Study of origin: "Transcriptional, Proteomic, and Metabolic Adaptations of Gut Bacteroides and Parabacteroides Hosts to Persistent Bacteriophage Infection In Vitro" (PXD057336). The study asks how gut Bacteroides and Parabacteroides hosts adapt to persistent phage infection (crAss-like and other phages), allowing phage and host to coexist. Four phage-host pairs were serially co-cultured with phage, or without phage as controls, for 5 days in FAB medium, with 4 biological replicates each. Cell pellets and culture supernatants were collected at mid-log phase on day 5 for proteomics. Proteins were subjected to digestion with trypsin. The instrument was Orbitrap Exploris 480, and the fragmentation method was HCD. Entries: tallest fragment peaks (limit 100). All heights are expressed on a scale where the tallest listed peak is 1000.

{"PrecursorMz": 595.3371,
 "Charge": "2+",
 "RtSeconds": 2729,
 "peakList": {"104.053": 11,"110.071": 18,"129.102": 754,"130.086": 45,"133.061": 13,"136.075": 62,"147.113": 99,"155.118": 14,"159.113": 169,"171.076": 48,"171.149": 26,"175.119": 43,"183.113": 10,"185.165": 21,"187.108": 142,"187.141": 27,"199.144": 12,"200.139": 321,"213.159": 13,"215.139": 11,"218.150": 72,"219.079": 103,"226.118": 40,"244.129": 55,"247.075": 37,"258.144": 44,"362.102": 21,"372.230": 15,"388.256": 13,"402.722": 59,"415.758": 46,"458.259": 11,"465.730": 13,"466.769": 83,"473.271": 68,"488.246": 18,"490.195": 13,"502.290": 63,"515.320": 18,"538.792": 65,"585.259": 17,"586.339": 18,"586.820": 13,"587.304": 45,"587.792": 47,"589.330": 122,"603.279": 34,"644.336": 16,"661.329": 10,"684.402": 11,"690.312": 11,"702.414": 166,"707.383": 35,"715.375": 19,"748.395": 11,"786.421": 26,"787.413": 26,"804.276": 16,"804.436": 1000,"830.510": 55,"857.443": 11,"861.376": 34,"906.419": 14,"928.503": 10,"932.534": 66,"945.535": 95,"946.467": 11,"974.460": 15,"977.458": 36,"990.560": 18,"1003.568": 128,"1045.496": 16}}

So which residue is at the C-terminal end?
Arginine [R].

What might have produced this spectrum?
SVAKPSNFLAR
Estimated confidence: 99%

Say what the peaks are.
804.436 y7; 159.113 a2; 187.108 b2; 1003.568 y9; 466.769 y8++; 932.534 y8; 502.290 y9++; 402.722 y7++; 258.144 b3; 175.119 y1; 707.383 y6; 786.421 y7-H2O; 787.413 y7-NH3; 586.820 precursor-NH3++; 458.259 y8-NH3++
Probable second peptide in the scan: DMDKLSNGLAK (2+), giving 147.113 y1; 218.150 y2; 247.075 b2; 362.102 b3; 388.256 y4; 490.195 b4; 589.330 y6; 603.279 b5; 690.312 b6; 702.414 y7; 830.510 y8; 861.376 b8; 945.535 y9; 974.460 b9; 1045.496 b10